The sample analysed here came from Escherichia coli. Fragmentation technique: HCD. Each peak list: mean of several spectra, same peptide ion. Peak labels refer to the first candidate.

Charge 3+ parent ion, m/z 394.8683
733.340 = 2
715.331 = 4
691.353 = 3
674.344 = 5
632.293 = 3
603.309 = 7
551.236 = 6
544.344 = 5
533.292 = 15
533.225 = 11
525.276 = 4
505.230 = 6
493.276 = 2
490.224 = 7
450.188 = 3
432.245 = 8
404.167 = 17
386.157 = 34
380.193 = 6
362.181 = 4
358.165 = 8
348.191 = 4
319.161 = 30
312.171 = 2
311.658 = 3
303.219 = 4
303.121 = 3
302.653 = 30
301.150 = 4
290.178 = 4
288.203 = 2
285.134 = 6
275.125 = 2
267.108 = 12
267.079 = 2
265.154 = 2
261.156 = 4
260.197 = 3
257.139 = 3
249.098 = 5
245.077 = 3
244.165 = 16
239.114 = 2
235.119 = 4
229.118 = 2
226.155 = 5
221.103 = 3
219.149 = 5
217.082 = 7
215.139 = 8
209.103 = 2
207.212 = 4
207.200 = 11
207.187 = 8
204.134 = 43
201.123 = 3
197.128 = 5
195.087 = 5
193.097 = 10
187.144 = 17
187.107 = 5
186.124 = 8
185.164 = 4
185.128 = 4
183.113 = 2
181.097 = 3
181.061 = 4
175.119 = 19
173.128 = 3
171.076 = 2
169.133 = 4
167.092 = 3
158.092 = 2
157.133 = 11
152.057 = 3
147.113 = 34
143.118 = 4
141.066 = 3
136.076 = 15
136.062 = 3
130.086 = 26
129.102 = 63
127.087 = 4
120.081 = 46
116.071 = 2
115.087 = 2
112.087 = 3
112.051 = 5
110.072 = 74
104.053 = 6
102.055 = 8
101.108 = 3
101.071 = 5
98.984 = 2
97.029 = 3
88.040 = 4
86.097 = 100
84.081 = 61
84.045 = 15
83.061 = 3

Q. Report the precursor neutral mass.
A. 1181.583 Da, where the mass equals 3 times (m/z − 1.00728).

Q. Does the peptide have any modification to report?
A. None.

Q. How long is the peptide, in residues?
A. Residues: 10.

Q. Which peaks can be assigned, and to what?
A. 147.113: y1; 204.134: y2; 319.161: y3; 432.245: y4; 533.292: y5; 267.108: b2; 404.167: b3; 551.236: b4; 129.102: y1-H2O; 130.086: y1-NH3; 186.124: y2-H2O; 187.107: y2-NH3; 301.150: y3-H2O; 249.098: b2-H2O; 386.157: b3-H2O; 533.225: b4-H2O; 632.293: b5-H2O; 733.340: b6-H2O; 102.055: a1; 239.114: a2; 173.128: int VT-CO; 183.113: int VT-H2O; 187.144: int TI-CO; 197.128: int TI-H2O; 201.123: int VT; 215.139: int TI; 229.118: int ID; 257.139: int HF-CO; 275.125: int HH; 285.134: int HF; 348.191: int FVT; 84.045: Imm-E-H2O; 84.081: Imm-K-NH3; 86.097: Imm-L/I; 88.040: Imm-D; 101.108: Imm-K; 110.072: Imm-H; 120.081: Imm-F

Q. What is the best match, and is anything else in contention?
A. EHHFVTIDGK [0.99]